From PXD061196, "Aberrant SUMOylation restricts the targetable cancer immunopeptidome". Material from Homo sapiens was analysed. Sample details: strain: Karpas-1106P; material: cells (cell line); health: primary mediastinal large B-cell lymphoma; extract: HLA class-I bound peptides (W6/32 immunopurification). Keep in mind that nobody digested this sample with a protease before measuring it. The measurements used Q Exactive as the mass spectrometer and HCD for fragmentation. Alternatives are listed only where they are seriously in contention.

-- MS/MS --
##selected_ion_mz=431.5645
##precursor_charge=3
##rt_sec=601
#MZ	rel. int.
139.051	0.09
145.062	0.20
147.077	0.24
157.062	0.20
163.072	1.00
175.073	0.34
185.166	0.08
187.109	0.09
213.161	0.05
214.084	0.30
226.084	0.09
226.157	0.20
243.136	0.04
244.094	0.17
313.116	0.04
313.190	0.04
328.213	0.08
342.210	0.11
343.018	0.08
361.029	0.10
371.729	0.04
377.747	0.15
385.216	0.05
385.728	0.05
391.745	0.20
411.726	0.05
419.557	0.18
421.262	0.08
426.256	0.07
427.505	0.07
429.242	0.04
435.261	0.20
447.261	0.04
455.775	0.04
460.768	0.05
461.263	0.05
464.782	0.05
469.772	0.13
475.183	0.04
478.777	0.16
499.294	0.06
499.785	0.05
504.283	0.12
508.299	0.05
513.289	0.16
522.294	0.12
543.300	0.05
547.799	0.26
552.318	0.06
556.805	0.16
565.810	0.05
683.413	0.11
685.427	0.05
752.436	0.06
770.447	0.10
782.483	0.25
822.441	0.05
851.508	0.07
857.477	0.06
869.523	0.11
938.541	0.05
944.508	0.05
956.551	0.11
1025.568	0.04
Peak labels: 145.062 y2-18 | 147.077 int(SS-28) | 157.062 int(SS-18) | 163.072 y2 | 175.073 int(SS) | 185.166 int(LV-28) | 187.109 int(VS) | 213.161 int(LV) | 226.157 b2 | 243.136 int(EL) | 313.190 b3 | 342.210 b6(2+) | 391.745 b7(2+) | 426.256 b8-18(2+) | 435.261 b8(2+) | 469.772 b9-18(2+) | 478.777 b9(2+) | 513.289 b10-18(2+) | 522.294 b10(2+) | 552.318 b5-18 | 556.805 b11-18(2+) | 565.810 b11(2+) | 683.413 b6 | 782.483 b7 | 851.508 b8-18 | 869.523 b8 | 938.541 b9-18 | 956.551 b9 | 1025.568 b10-18
Interpretation: PKSKELVSSSSSG - 99%
Mods: none
Calculated monoisotopic mass: 1291.6620 Da
Intensity explained: 61%
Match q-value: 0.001
Residues the ladder does not order: P1-K2, K4-L6, S12-G13